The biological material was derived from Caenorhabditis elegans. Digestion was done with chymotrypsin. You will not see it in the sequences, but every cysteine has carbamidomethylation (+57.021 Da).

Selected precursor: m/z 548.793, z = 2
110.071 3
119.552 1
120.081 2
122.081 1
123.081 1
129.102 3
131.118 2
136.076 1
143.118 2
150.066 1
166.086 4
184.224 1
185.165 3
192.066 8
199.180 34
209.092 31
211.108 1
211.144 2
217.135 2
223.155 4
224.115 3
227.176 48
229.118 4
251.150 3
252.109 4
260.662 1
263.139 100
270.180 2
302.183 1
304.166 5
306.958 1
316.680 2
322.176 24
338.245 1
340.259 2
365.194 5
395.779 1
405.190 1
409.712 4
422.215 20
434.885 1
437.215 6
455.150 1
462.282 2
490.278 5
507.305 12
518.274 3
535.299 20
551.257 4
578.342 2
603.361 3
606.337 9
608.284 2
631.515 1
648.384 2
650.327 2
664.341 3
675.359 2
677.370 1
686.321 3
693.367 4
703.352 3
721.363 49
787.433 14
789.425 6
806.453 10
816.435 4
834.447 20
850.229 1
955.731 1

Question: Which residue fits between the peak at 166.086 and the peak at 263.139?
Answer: Observed difference: 97.053. Matching residue: proline (P). Residue mass: 97.053.

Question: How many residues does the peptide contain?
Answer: Length: 10 residues.

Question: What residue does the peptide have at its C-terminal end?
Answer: The residue is phenylalanine (F).

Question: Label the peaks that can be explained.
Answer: 110.07 is immonium H; 120.08 is immonium F; 143.12 is a2; 166.09 is y1; 211.14 is LP internal; 223.16 is HI-CO internal; 224.12 is NH-CO internal; 229.12 is DL internal; 251.15 is HI internal; 252.11 is NH internal; 263.14 is y2; 365.19 is LNH internal; 405.19 is b4-NH3; 422.22 is b4; 437.22 is HIAD internal; 507.31 is a5; 518.27 is b5-NH3; 535.30 is b5; 578.34 is a6; 606.34 is b6; 693.37 is a7; 703.35 is b7-H2O; 721.36 is b7; 806.45 is a8; 816.44 is b8-H2O; 834.45 is b8

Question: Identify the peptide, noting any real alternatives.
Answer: GLNHIADLPF
Match confidence: 99%

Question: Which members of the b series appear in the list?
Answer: b4, b5, b6, b7 and b8.

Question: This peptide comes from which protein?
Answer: Cathepsin L-like (cpl-1, O45734), residues 79 to 88.

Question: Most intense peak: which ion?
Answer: Identity of m/z 263.139: y2 - the last 2 residues (PF), charge 1+.

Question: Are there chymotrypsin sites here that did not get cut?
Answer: Yes: after L2 (1 in all).